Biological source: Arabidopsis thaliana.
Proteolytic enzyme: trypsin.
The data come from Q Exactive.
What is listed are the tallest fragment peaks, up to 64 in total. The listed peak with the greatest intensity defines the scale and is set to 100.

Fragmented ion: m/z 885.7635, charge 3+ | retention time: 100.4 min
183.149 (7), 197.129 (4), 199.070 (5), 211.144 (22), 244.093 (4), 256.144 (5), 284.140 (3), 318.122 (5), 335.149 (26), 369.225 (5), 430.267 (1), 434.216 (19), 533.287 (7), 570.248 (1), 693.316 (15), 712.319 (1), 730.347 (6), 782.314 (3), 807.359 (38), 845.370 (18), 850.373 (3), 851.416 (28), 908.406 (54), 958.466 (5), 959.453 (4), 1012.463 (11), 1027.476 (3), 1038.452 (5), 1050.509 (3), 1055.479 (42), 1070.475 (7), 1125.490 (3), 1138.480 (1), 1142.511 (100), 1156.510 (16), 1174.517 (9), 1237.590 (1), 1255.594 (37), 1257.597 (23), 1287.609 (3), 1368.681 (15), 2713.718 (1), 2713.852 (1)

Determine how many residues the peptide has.
24 residues in total.

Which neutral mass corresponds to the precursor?
Evaluating 3 × (m/z − 1.00728) gives 2654.269 Da.

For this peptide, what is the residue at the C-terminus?
The residue is arginine (R).

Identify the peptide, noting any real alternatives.
AADQSGTVDLSELLLSFTNC(+57.02)VVC(+57.02)R
ID confidence: 99%

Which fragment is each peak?
internal-DQ 244.093
y2-NH3 318.122
y2 335.149
y3 434.216
y4 533.287
y5 693.316
b8-H2O 712.319
b8 730.347
y6 807.359
b9 845.370
y7 908.406
b10 958.466
b11-H2O 1027.476
y8-NH3 1038.452
y8 1055.479
y9-NH3 1125.490
y9 1142.511
b12-H2O 1156.510
b12 1174.517
y10-H2O 1237.590
y10 1255.594
b13 1287.609
y11 1368.681

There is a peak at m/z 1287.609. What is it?
What appears at m/z 1287.609 is b13, namely the first 13 residues (AADQSGTVDLSEL), charge 1+.

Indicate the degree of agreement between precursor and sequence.
The computed m/z is 885.7633; the error is therefore +0.3 ppm.